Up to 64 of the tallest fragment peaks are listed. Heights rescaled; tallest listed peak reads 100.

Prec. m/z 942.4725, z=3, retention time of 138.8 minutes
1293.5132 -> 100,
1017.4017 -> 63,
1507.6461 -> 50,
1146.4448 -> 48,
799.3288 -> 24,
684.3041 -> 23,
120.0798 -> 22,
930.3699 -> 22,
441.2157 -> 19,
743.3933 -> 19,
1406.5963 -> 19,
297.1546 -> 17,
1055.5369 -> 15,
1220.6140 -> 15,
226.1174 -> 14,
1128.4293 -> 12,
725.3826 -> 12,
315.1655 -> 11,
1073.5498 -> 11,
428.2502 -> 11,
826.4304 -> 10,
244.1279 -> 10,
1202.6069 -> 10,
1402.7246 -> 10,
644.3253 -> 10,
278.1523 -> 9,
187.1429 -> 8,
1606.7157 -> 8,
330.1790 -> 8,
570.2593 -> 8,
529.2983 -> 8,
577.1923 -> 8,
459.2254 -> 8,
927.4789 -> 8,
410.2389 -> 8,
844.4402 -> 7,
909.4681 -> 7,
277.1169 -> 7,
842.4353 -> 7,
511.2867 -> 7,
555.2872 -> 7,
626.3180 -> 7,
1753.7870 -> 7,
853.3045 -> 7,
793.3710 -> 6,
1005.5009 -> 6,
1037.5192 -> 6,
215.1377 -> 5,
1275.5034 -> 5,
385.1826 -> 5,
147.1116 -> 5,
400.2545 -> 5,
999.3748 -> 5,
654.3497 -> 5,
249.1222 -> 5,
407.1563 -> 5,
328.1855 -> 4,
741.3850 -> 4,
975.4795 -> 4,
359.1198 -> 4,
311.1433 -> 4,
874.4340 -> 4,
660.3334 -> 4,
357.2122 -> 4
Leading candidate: LDVVSYNDFLGQIIDQYTSVAVTGAH (90%)
Elemental formula: C127H193N31O42
Theoretical neutral mass: 2824.3919 Da
Mass error: +1.3 ppm
Share of listed intensity explained: 9%
Cleavage: one end was not made by the enzyme
Order not fixed by the main ion series: L1-V3, V4-Q16, A21-V22, T23-H26
Fragment assignments:
- 120.0798: imm F
- 278.1523: y6²⁺
- 328.1855: b3
- 385.1826: y4
- 555.2872: y6
- 654.3497: y7
- 741.3850: y8
- 842.4353: y9
- 1005.5009: y10

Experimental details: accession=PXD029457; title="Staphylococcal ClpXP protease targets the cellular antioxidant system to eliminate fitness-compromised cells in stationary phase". Sample origin: Staphylococcus aureus. Proteolytic enzyme: trypsin. MS used: Orbitrap Fusion Lumos.